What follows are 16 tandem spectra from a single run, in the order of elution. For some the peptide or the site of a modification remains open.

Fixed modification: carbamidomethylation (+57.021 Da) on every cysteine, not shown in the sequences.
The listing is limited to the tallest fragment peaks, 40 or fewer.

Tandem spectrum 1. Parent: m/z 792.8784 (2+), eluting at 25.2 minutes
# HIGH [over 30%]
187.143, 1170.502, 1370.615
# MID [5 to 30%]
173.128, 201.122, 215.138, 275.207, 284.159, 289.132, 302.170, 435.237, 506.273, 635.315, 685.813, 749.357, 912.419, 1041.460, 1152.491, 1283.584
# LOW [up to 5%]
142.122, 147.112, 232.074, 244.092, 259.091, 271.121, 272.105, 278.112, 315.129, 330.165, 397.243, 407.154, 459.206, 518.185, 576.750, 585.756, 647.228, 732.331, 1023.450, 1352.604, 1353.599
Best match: TISIEEYNEACKK, probability 99%
Theoretical neutral mass: 1583.7501 Da | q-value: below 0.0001 | Protein: Isoleucine--tRNA ligase (ileS, A5FM29) | Organism: Flavobacterium johnsoniae | Order not shown by the fragments: T1-I2
Interpreted peaks: y1 (147.112) | int(IS-CO) (173.128) | a2 (187.143) | int(IS) (201.122) | b2 (215.138) | int(AC) (232.074) | int(NE) (244.092) | int(EE) (259.091) | y2 (275.207) | int(YN) (278.112) | b3-H2O (284.159) | int(CK) (289.132) | b3 (302.170) | int(NEA) (315.129) | int(SIE) (330.165) | b4-H2O (397.243) | int(EYN) (407.154) | y3 (435.237) | int(SIEE) (459.206) | y4 (506.273) | y9-H2O++ (576.750) | y9++ (585.756) | y5 (635.315) | y11++ (685.813) | y6-NH3 (732.331) | y6 (749.357) | y7 (912.419) | y8-H2O (1023.450) | y8 (1041.460) | y9-H2O (1152.491) | y9 (1170.502) | y10 (1283.584) | y11-H2O (1352.604) | y11-NH3 (1353.599) | y11 (1370.615)

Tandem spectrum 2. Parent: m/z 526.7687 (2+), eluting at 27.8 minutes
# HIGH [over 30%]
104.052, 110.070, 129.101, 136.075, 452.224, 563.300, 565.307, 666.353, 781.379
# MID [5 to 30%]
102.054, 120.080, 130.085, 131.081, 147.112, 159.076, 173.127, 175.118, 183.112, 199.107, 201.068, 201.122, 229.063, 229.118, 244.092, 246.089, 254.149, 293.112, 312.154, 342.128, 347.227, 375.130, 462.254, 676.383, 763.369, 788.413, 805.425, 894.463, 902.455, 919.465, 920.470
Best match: ASIDTLYNR, probability 99%
Theoretical neutral mass: 1051.5298 Da | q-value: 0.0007 | Protein: Shikimate kinase (aroK, A5FNY2) | Organism: Flavobacterium johnsoniae | Order not shown by the fragments: A1-S2, Y7-N8
Interpreted peaks: a2 (131.081) | imm Y (136.075) | b2 (159.076) | y1 (175.118) | b3-H2O (254.149) | y3 (452.224) | y4 (565.307) | y5 (666.353) | y6-H2O (763.369) | y6 (781.379) | y7 (894.463)

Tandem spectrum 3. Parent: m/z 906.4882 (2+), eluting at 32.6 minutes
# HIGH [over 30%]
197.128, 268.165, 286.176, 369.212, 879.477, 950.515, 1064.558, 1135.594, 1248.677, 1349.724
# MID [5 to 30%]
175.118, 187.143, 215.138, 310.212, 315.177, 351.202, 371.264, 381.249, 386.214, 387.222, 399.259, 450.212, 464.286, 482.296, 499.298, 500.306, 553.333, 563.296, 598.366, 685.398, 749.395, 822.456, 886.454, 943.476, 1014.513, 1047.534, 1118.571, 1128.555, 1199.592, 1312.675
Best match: LTALTLANAGHSVIAGM[+15.9949]R, probability 99%
Theoretical neutral mass: 1810.9724 Da | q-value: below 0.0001 | Protein: Short-chain dehydrogenase/reductase SDR (Fjoh_3192, A5FF05) | Organism: Flavobacterium johnsoniae | Order not shown by the fragments: L1-T2, S12-V13, A15-M17
Interpreted peaks: y1 (175.118) | a2 (187.143) | b2-H2O (197.128) | b2 (215.138) | b3-H2O (268.165) | b3 (286.176) | y3-CH4SO (315.177) | a4 (371.264) | b4-H2O (381.249) | y4-CH4SO (386.214) | int(TALT) (387.222) | b4 (399.259) | y4 (450.212) | b5-H2O (482.296) | y5-CH4SO (499.298) | b5 (500.306) | y5 (563.296) | y6-CH4SO (598.366) | y7-CH4SO (685.398) | y7 (749.395) | y8-CH4SO (822.456) | y9-CH4SO (879.477) | y8 (886.454) | y9 (943.476) | y10-CH4SO (950.515) | y10 (1014.513) | y11-CH4SO (1064.558) | y11 (1128.555) | y12-CH4SO (1135.594) | y12 (1199.592) | y13-CH4SO (1248.677) | y13 (1312.675) | y14-CH4SO (1349.724)

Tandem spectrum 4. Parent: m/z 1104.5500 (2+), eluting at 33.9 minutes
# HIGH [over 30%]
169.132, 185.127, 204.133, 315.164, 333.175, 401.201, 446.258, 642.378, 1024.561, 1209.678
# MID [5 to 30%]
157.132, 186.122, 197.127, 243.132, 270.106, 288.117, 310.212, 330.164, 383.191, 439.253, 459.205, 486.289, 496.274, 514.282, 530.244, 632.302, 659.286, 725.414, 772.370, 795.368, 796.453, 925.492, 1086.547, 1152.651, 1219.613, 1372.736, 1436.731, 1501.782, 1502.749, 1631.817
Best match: LATDLEEYGKVEAM[+15.9949]PVLEGK, probability 90%
Theoretical neutral mass: 2207.1032 Da | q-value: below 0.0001 | Protein: Translation initiation factor IF-3 (Fjoh_0025, A5FP02) | Organism: Flavobacterium johnsoniae | Order not shown by the fragments: L1-A2, T3-D4, Y8-V11, E12-M14, P15-V16, G19-K20
Interpreted peaks: a2 (157.132) | int(PV-CO) (169.132) | b2 (185.127) | y2-H2O (186.122) | int(PV) (197.127) | y2 (204.133) | int(LE) (243.132) | int(ATD-H2O) (270.106) | int(ATD) (288.117) | int(PVL) (310.212) | y3-H2O (315.164) | int(TDL) (330.164) | y3 (333.175) | b4-H2O (383.191) | b4 (401.201) | int(PVLE) (439.253) | y4 (446.258) | int(TDLE) (459.205) | a5 (486.289) | b5-H2O (496.274) | b5 (514.282) | y6 (642.378) | y7-CH4SO (725.414) | b7 (772.370) | y8-CH4SO (796.453) | y9-CH4SO (925.492) | y10-CH4SO (1024.561) | y11-CH4SO (1152.651) | y12-CH4SO (1209.678) | b11 (1219.613) | y13-CH4SO (1372.736) | y13 (1436.731) | y14-CH4SO (1501.782)

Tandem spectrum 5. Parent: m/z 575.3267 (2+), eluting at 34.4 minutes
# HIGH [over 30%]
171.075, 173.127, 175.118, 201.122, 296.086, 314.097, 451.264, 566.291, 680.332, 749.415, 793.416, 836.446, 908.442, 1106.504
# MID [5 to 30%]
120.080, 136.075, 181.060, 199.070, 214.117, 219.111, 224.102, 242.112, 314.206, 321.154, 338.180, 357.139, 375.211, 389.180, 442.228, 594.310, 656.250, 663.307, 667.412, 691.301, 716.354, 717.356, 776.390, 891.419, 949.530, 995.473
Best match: SIISPSGFITK, probability 90%
Theoretical neutral mass: 1148.6441 Da | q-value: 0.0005 | Protein: Probable bifunctional phospholipid/glycerol acyltransferase and transporter (Fjoh_1078, A5FL02) | Organism: Flavobacterium johnsoniae | Order not shown by the fragments: S1-I2, P5-K11
Interpreted peaks: imm F (120.080) | a2 (173.127) | b2 (201.122) | int(PSG-H2O) (224.102) | int(PSG) (242.112) | b3 (314.206) | y7++ (375.211) | int(PSGF) (389.180) | y7 (749.415) | y8 (836.446) | y9 (949.530)

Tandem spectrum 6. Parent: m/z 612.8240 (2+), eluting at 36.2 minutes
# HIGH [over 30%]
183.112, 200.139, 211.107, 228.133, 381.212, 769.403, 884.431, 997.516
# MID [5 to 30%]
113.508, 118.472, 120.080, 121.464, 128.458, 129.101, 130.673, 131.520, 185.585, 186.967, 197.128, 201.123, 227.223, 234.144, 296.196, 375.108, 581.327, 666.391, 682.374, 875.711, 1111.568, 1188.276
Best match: LNLDSTSLFSK, probability 99%
Theoretical neutral mass: 1223.6398 Da | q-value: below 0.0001 | Protein: WGR domain protein (Fjoh_4733, A5FAP3) | Organism: Flavobacterium johnsoniae | Order not shown by the fragments: S7-L8, S10-K11
Interpreted peaks: imm F (120.080) | y1-H2O (129.101) | int(SL-H2O) (183.112) | a2 (200.139) | int(SL) (201.123) | b2-NH3 (211.107) | b2 (228.133) | y2 (234.144) | y3 (381.212) | y5 (581.327) | y6 (682.374) | y7 (769.403) | y8 (884.431) | y9 (997.516) | y10 (1111.568)

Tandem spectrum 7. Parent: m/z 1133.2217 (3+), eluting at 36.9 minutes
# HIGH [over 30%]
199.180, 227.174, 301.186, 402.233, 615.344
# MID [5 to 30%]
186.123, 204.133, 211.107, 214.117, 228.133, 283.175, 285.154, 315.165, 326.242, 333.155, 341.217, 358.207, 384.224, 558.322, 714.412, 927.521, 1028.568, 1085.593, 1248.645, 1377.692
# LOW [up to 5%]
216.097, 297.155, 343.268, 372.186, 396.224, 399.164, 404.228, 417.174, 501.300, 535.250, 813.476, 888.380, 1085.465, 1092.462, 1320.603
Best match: IIVQGFTGSEGTFHASQM[+15.9949]IEYGTNVVGGVTPGK, probability 90%
Theoretical neutral mass: 3396.6660 Da | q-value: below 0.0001 | Protein: Succinate--CoA ligase [ADP-forming] subunit alpha (sucD, A5FFV4) | Organism: Flavobacterium johnsoniae | Order not shown by the fragments: Q4-I19, G32-K33
Interpreted peaks: y2-H2O (186.123) | a2 (199.180) | y2 (204.133) | int(NV) (214.117) | int(SQ) (216.097) | b2 (227.174) | int(VQ) (228.133) | y3-H2O (283.175) | int(VQG) (285.154) | int(TNV-H2O) (297.155) | y3 (301.186) | int(TNV) (315.165) | b3 (326.242) | int(QGF) (333.155) | int(IVQ) (341.217) | int(GTNV) (372.186) | y4-H2O (384.224) | y4 (402.233) | y5 (501.300) | y6 (558.322) | y7 (615.344) | y8 (714.412) | y9 (813.476) | y10 (927.521) | y11 (1028.568) | y12 (1085.593) | y13 (1248.645) | y14 (1377.692)

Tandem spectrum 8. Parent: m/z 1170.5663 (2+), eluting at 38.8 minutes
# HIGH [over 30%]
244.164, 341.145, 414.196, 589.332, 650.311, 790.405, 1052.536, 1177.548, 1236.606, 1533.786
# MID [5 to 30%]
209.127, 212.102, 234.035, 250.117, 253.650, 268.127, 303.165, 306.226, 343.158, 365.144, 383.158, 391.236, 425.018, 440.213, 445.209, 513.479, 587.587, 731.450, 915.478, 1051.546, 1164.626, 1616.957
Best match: ITDPSTQPSIM[+15.9949]SYLNSPTFPK, probability 60%; or something else, probability 40%
Interpreted peaks: y2 (244.164) | y3 (391.236) | y5 (589.332) | y7 (790.405) | y14-CH4SO (1533.786)

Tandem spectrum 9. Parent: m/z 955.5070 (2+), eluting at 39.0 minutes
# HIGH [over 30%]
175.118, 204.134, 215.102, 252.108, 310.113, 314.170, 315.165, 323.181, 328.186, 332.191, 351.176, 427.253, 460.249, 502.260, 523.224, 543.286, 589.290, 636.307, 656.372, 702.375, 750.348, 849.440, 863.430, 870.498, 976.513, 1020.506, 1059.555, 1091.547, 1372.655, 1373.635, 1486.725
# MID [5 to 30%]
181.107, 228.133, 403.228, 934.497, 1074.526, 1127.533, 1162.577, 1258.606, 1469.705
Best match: AAAHGDINLITLLM[+15.9949]GAQGK, probability 99%
Theoretical neutral mass: 1909.0091 Da | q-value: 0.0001 | Protein: 2OG-Fe(II) oxygenase (Fjoh_2839, A5FG14) | Organism: Flavobacterium johnsoniae | Order not shown by the fragments: A1-H4, G5-D6, T11-M14, G18-K19
Interpreted peaks: y2 (204.134) | int(HGD) (310.113) | y3-NH3 (315.165) | a4 (323.181) | y3 (332.191) | b4 (351.176) | y4 (403.228) | y5 (460.249) | b6 (523.224) | y6-CH4SO (543.286) | b7 (636.307) | y7-CH4SO (656.372) | b8 (750.348) | b9 (863.430) | y9-CH4SO (870.498) | y9 (934.497) | b10 (976.513) | b11-H2O (1059.555)

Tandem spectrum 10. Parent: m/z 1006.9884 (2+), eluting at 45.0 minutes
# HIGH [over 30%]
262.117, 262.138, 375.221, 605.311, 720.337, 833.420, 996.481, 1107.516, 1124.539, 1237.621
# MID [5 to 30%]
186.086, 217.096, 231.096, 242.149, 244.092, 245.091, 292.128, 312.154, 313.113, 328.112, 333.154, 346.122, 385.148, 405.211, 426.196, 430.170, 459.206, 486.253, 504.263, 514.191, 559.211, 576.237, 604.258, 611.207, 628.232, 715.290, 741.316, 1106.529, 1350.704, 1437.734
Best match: FNANESLIQYIDTELDK, probability 99%
Theoretical neutral mass: 2011.9739 Da | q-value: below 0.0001 | Protein: Phosphoglucomutase/phosphomannomutase alpha/beta/alpha domain I (Fjoh_0112, A5FNR5) | Organism: Flavobacterium johnsoniae | Order not shown by the fragments: F1-N2, N4-E5, D16-K17
Interpreted peaks: int(NA) (186.086) | int(TE) (231.096) | int(IQ) (242.149) | int(NE) (244.092) | b2-NH3 (245.091) | b2 (262.117) | y2 (262.138) | int(QY) (292.128) | int(DTE-H2O) (328.112) | b3 (333.154) | int(DTE) (346.122) | y3 (375.221) | int(IQY) (405.211) | b4-NH3 (430.170) | int(IDTE) (459.206) | y4-H2O (486.253) | y4 (504.263) | b5-NH3 (559.211) | b5 (576.237) | y5 (605.311) | y6 (720.337) | y7 (833.420) | y8 (996.481) | y9-H2O (1106.529) | y9-NH3 (1107.516) | y9 (1124.539) | y10 (1237.621) | y11 (1350.704) | y12 (1437.734)

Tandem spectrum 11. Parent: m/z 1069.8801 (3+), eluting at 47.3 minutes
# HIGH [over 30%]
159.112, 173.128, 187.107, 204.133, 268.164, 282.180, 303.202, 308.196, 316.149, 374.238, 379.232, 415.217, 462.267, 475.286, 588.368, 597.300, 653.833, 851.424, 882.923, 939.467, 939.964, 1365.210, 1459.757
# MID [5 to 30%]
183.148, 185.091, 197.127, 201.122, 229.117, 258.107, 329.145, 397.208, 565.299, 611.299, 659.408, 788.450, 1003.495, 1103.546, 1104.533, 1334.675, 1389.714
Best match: VSLDPPLATITM[+15.9949]ENHIATEELQEALTAVGK, probability 90%
Theoretical neutral mass: 3206.6381 Da | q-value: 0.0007 | Protein: Heavy metal translocating P-type ATPase (Fjoh_3074, A5FFC0) | Organism: Flavobacterium johnsoniae | Order not shown by the fragments: V1-S2, L3-D4, P5-I16, A17-Q22, G29-K30
Interpreted peaks: a2 (159.112) | int(SL-CO) (173.128) | b2 (187.107) | int(SL) (201.122) | y2 (204.133) | int(LD) (229.117) | int(QE) (258.107) | b3-H2O (282.180) | y3 (303.202) | int(PPL) (308.196) | int(SLD) (316.149) | int(QEA) (329.145) | y4 (374.238) | int(PPLA) (379.232) | b4-H2O (397.208) | b4 (415.217) | y5 (475.286) | y6 (588.368) | y7 (659.408) | y8 (788.450) | y14 (1459.757)

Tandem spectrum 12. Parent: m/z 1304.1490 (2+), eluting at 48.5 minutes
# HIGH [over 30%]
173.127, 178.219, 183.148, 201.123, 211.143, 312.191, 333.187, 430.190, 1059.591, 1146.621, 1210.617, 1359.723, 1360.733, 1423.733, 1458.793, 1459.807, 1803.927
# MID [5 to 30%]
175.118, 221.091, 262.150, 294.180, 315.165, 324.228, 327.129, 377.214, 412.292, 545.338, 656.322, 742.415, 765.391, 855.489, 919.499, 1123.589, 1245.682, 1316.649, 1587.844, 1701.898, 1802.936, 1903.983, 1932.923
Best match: SINDPITTNEVNVSGFLNM[+15.9949]LVASR, probability 90%
Theoretical neutral mass: 2606.3010 Da | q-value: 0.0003 | Protein: NAD-dependent epimerase/dehydratase (Fjoh_0359, A5FN21) | Organism: Flavobacterium johnsoniae | Order not shown by the fragments: S1-I2, P5-V11, N12-V13, G15-F16, L17-M19, L20-V21
Interpreted peaks: a2 (173.127) | y1 (175.118) | b2 (201.123) | y2 (262.150) | int(PIT-H2O) (294.180) | int(PIT) (312.191) | b3 (315.165) | int(NDP) (327.129) | y3 (333.187) | b4 (430.190) | y5 (545.338) | int(PITTNE) (656.322) | y7-CH4SO (742.415) | y8 (919.499) | y10-CH4SO (1059.591) | y10 (1123.589) | y11-CH4SO (1146.621) | y11 (1210.617) | y12-CH4SO (1245.682) | y13 (1423.733) | y14-CH4SO (1458.793) | y14-CH4SO M+1 (1459.807) | y15-CH4SO (1587.844) | y17-CH4SO (1802.936) | y17-CH4SO M+1 (1803.927) | y18-CH4SO (1903.983)

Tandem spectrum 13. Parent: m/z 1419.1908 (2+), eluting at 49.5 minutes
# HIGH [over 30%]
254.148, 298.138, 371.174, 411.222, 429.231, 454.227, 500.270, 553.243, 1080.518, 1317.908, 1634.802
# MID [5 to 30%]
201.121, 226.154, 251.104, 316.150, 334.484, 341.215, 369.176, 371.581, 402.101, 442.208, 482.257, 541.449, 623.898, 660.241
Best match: DLSLAYSPGVAEPCLAIAENIEDVYK, probability 60%; or something else, probability 40%
Interpreted peaks: a2 (201.121) | int(YS) (251.104) | int(PGV) (254.148) | b3-H2O (298.138) | b3 (316.150) | int(PCL) (371.174) | b4-H2O (411.222) | b4 (429.231) | int(PCLA) (442.208) | int(PGVAE) (454.227) | b5-H2O (482.257) | b5 (500.270) | y9 (1080.518) | y14 (1634.802)

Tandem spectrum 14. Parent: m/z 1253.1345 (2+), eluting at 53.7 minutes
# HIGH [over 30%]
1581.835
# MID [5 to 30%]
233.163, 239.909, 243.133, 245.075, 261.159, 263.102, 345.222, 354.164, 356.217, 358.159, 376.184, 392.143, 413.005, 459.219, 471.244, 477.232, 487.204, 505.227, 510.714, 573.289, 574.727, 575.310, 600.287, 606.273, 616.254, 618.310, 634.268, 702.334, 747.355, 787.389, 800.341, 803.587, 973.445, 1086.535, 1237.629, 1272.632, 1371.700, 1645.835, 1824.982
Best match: LFDEIEIPLVSVLADM[+15.9949]ETEGIR, probability 90%
Theoretical neutral mass: 2504.2720 Da | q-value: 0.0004 | Protein: DNA polymerase I (polA, A5FJH6) | Organism: Flavobacterium johnsoniae | Order not shown by the fragments: L1-F2, P8-E17, T18-E19, G20-R22
Interpreted peaks: a2 (233.163) | b2 (261.159) | y3 (345.222) | int(IEI) (356.217) | int(DEI) (358.159) | b3 (376.184) | int(FDE) (392.143) | a4 (477.232) | int(DEIE) (487.204) | b4 (505.227) | y5 (575.310) | b5 (618.310) | b6 (747.355) | y7-CH4SO (787.389) | y10-CH4SO (1086.535) | y12-CH4SO (1272.632) | y13-CH4SO (1371.700) | y15-CH4SO (1581.835) | y15 (1645.835)

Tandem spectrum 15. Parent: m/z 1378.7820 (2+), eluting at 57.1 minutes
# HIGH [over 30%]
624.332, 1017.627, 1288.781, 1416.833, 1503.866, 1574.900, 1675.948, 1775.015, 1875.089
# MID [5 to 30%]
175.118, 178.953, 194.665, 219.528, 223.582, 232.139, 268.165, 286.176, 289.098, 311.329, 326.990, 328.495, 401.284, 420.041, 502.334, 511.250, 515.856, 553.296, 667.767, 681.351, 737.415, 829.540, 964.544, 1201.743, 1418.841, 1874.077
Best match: LATLEGGIGAVVTASGASAISTTLLTLLR, probability 99%
Theoretical neutral mass: 2755.5695 Da | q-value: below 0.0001 | Protein: O-acetylhomoserine/O-acetylserine sulfhydrylase (Fjoh_1491, A5FJU3) | Organism: Flavobacterium johnsoniae | Order not shown by the fragments: L1-T3, L4-A10, G16-A17, A19-I20, S21-T22, T23-L25
Interpreted peaks: y1 (175.118) | b3-H2O (268.165) | b3 (286.176) | y3 (401.284) | y4 (502.334) | b7-H2O (624.332) | b8-H2O (737.415) | y7 (829.540) | b11-H2O (964.544) | y9 (1017.627) | y11 (1201.743) | y12 (1288.781) | y14 (1416.833) | y15 (1503.866) | y16 (1574.900) | y17 (1675.948) | y18 (1775.015) | y19 (1874.077) | y19 M+1 (1875.089)

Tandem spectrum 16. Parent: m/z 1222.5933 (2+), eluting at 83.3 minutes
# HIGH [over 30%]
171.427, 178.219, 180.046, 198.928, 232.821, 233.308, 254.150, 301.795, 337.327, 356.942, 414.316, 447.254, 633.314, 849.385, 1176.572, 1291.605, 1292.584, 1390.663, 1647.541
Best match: ELGAVENIEVVDIDVTDDASVNK, probability 90%
Theoretical neutral mass: 2443.1966 Da | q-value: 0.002 | Protein: Short-chain dehydrogenase/reductase SDR (Fjoh_3192, A5FF05) | Organism: Flavobacterium johnsoniae | Order not shown by the fragments: E1-V10, I13-V15, T16-D17, D18-A19, S20-K23
Interpreted peaks: y4 (447.254) | y6 (633.314) | y8 (849.385) | y11 (1176.572) | y12 (1291.605) | y13 (1390.663)

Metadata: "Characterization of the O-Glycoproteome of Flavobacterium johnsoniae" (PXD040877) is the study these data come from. The sample analysed here came from Flavobacterium johnsoniae UW101. The sample: strain: UW101; material: soluble fraction; extract: SDS-PAGE gel bands, trypsin digest. Enzymatic digestion was performed using trypsin. MS used: Orbitrap Fusion Lumos.